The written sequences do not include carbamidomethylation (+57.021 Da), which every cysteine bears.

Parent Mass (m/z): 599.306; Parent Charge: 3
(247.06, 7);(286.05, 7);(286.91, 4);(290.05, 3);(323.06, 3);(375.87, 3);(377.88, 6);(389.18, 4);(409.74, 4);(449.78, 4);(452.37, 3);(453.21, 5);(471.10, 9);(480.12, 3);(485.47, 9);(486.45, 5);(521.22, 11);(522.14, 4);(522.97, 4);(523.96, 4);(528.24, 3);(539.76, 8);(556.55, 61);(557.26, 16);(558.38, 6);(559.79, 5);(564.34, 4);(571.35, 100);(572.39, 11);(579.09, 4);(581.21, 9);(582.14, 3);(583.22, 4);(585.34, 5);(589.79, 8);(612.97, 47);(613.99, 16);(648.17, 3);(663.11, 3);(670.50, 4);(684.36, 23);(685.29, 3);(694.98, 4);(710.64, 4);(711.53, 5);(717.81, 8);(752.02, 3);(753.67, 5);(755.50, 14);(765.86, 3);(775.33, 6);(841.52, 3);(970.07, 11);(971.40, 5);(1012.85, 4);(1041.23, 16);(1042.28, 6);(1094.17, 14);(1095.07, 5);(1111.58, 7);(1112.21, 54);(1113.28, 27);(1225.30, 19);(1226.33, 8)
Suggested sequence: FVEFFGDGAAALPLADR
Probability correct: 99%
Other contenders: n/a
PTMs: none; Elemental formula: C84H122N20O24; Calculated monoisotopic mass: 1794.8941 Da; Matched intensity: 65%; Backbone bonds with an ion: 7 of 16; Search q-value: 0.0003; Precursor neutral mass: 1794.896 Da
Fragment ions: y5 = 571.35; b11++ = 556.55; b11 = 1112.21; b12++ = 612.97; b11 13C = 1113.28; y6 = 684.36; b12 = 1225.30; b10 = 1041.23; y7 = 755.50; b10++ = 521.22; y5 13C = 572.39; b9 = 970.07; b9++ = 485.47; b12 13C = 1226.33; b2 = 247.06; y15++ = 775.33; b10 13C = 1042.28; y14++ = 710.64; y6 13C = 685.29; y2 = 290.05

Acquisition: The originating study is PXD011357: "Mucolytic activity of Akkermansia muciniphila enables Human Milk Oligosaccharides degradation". The sample is from Akkermansia muciniphila ATCC BAA-835. The study asks whether Akkermansia muciniphila can grow on human milk and degrade human milk oligosaccharides using its mucin-degrading enzymes. Label-free proteomics compared cells grown in basal medium with purified mucin (15 h) against cells grown with 10% human milk (48 h), with 4 biological replicates each and each gel lane cut into three slices. Sample conditions: strain: Muc T (ATCC BAA-835); material: cells; genotype: wild type; medium: basal medium with 0.5% purified mucin; time: 15 h. The digest was prepared with trypsin. The instrument was LTQ Orbitrap, and the fragmentation method was CID. Fragment masses are of low resolution, good to about 0.5 m/z.